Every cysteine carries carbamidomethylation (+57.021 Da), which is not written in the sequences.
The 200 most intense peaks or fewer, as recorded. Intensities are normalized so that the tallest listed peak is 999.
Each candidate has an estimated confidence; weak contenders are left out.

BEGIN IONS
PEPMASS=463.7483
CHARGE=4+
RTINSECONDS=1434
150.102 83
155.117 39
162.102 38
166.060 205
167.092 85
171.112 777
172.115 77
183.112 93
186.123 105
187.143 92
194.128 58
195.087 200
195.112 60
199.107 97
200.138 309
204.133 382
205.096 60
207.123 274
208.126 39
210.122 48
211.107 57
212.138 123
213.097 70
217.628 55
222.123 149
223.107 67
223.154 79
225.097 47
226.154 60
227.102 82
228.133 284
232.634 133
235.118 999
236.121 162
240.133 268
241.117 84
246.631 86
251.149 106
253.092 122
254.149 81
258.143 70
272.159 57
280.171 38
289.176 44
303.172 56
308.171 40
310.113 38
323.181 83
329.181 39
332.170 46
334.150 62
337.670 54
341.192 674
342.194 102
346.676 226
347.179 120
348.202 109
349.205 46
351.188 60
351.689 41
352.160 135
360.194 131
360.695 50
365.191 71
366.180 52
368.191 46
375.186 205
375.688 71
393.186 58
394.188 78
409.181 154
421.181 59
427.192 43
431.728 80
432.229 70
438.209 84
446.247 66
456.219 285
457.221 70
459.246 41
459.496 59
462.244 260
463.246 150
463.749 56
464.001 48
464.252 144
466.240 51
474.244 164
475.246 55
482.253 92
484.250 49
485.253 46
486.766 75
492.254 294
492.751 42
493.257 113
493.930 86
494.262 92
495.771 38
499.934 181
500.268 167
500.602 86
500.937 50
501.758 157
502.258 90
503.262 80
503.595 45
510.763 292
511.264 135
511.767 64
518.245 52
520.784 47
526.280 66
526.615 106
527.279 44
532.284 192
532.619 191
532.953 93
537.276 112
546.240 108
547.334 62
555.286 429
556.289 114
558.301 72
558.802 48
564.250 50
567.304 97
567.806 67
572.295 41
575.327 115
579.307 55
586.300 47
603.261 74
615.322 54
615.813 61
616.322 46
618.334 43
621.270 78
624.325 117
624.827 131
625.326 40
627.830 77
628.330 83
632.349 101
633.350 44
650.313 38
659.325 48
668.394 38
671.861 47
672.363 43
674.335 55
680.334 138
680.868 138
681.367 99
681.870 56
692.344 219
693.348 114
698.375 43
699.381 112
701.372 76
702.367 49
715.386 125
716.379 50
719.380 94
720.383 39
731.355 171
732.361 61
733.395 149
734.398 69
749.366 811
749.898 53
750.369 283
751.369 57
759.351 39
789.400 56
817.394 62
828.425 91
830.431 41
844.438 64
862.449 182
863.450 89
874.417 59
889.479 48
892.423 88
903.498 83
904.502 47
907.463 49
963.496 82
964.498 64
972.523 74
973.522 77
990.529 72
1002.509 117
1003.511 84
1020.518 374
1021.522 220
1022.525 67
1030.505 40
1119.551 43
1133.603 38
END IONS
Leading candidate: [Acetyl]-SKPHLNIGTIGHVDHGK
Confidence: 0.80
Could also be: SK[Acetyl]PHLNIGTIGHVDHGK (prob. 0.05)
Taxon: Flavobacterium johnsoniae
Peak labels, taking the likeliest candidate:
* 167.092 = GH-28 internal
* 171.112 = IG internal
* 172.115 = IG internal isotope
* 186.123 = y2-18
* 195.087 = GH internal
* 200.138 = LN-28 internal
* 204.133 = y2
* 207.123 = PH-28 internal
* 208.126 = PH-28 internal isotope
* 223.154 = HL-28 internal
* 225.097 = DH-28 internal
* 226.154 = KP internal
* 228.133 = LN internal
* 235.118 = PH internal
* 236.121 = PH internal isotope
* 240.133 = b2-18
* 241.117 = b2-17
* 246.631 = b4(2+)
* 251.149 = HL internal
* 253.092 = DH internal
* 254.149 = IGT-18 internal
* 258.143 = b2
* 272.159 = IGT internal
* 303.172 = b5(2+)
* 308.171 = IGH internal
* 310.113 = DHG internal
* 323.181 = y3-18
* 329.181 = GTIG internal
* 337.670 = y6-18(2+)
* 341.192 = y3
* 342.194 = y3 isotope
* 346.676 = y6(2+)
* 347.179 = y6(2+) isotope
* 348.202 = PHL internal
* 349.205 = PHL internal isotope
* 351.188 = b6-18(2+)
* 351.689 = b6-18(2+) isotope
* 352.160 = HVD internal
* 360.194 = b6(2+)
* 360.695 = b6(2+) isotope
* 365.191 = HLN internal
* 366.180 = y7-18(2+)
* 375.186 = y7(2+)
* 375.688 = y7(2+) isotope
* 409.181 = GHVD internal
* 431.728 = y8(2+)
* 432.229 = y8(2+) isotope
* 438.209 = y4-18
* 456.219 = y4
* 457.221 = y4 isotope
* 459.246 = prec-18(4+)
* 459.496 = prec-17(4+)
* 462.244 = PHLN internal
* 463.246 = PHLN internal isotope
* 463.749 = prec(4+)
* 464.001 = prec(4+) isotope
* 474.244 = b4-18
* 475.246 = b4-18 isotope
* 482.253 = y9(2+)
* 486.766 = b9-18(2+)
* 492.254 = b4
* 493.257 = b4 isotope
* 495.771 = b9(2+)
* 499.934 = y14(3+)
* 500.268 = y14(3+) isotope
* 500.602 = y14(3+) 2nd isotope
* 500.937 = y14(3+) 3rd isotope
* 501.758 = y10-18(2+)
* 502.258 = y10-18(2+) isotope
* 510.763 = y10(2+)
* 511.264 = y10(2+) isotope
* 511.767 = y10(2+) 2nd isotope
* 532.284 = y15(3+)
* 532.619 = y15(3+) isotope
* 532.953 = y15(3+) 2nd isotope
* 537.276 = y5-18
* 555.286 = y5
* 556.289 = y5 isotope
* 558.301 = y11-18(2+)
* 558.802 = y11-18(2+) isotope
* 567.304 = y11(2+)
* 567.806 = y11(2+) isotope
* 575.327 = PHLNI internal
* 615.322 = y12-18(2+)
* 615.813 = y12-17(2+)
* 624.325 = y12(2+)
* 624.827 = y12(2+) isotope
* 625.326 = y12(2+) 2nd isotope
* 632.349 = PHLNIG internal
* 633.350 = PHLNIG internal isotope
* 671.861 = y13-18(2+)
* 672.363 = y13-18(2+) isotope
* 674.335 = y6-18
* 680.868 = y13(2+)
* 681.367 = y13(2+) isotope
* 681.870 = y13(2+) 2nd isotope
* 692.344 = y6
* 693.348 = y6 isotope
* 701.372 = b6-18
* 719.380 = b6
* 720.383 = b6 isotope
* 731.355 = y7-18
* 732.361 = y7-18 isotope
* 749.366 = y7
* 750.369 = y7 isotope
* 751.369 = y7 2nd isotope
* 844.438 = y8-18
* 862.449 = y8
* 863.450 = y8 isotope
* 889.479 = b8
* 963.496 = y9
* 964.498 = y9 isotope
* 972.523 = b9-18
* 973.522 = b9-18 isotope
* 990.529 = b9
* 1002.509 = y10-18
* 1003.511 = y10-18 isotope
* 1020.518 = y10
* 1021.522 = y10 isotope
* 1022.525 = y10 2nd isotope
* 1133.603 = y11

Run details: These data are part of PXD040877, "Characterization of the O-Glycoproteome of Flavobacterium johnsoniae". The sample was prepared from Flavobacterium johnsoniae UW101. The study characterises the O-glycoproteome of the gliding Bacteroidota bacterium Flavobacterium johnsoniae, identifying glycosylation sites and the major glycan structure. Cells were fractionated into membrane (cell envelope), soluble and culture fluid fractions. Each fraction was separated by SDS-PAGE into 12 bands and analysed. Protease used: trypsin. Data acquired on Orbitrap Fusion Lumos.